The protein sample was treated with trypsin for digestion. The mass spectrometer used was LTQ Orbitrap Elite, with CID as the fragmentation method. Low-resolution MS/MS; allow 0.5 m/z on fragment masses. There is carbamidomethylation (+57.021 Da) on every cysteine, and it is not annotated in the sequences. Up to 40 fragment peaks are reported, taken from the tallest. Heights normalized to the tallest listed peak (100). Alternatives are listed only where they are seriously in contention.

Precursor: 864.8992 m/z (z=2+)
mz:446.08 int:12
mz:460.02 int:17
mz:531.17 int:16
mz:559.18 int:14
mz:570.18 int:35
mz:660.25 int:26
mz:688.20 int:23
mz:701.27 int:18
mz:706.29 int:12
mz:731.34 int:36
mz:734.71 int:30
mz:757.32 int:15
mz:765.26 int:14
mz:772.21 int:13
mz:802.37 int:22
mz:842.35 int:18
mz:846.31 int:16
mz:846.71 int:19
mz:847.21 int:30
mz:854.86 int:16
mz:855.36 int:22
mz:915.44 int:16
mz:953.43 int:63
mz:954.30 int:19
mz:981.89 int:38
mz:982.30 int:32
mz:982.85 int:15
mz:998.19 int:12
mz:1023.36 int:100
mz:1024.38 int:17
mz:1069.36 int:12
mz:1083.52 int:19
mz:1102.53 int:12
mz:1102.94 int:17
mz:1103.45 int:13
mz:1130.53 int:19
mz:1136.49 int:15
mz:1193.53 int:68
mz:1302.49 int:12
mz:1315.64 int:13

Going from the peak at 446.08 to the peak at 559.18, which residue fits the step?
Between the peaks lies a gap of 113.10, matching leucine or isoleucine (L/I), for which the residue mass is 113.08.

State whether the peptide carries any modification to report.
None to report.

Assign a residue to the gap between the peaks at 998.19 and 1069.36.
Here the gap is 71.17, a match for alanine (A) with its residue mass of 71.04.

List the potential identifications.
MESGMGLYEATLEAAR [high, 99%]

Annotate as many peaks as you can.
- y4, 446.08
- y5, 559.18
- y6, 660.25
- b7-H2O, 688.20
- b7, 706.29
- y7, 731.34
- y14^2, 734.71
- y8-H2O, 842.35
- b9, 998.19
- y9, 1023.36
- y9 M+1, 1024.38
- b10, 1069.36
- y10, 1136.49
- y11, 1193.53

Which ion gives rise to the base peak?
m/z 1023.36 is assigned as y9, that is, the last 9 residues (YEATLEAAR), charge 1+.

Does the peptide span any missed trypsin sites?
Zero.

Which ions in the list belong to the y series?
y4, y5, y6, y7, y9, y10, y11 and y14.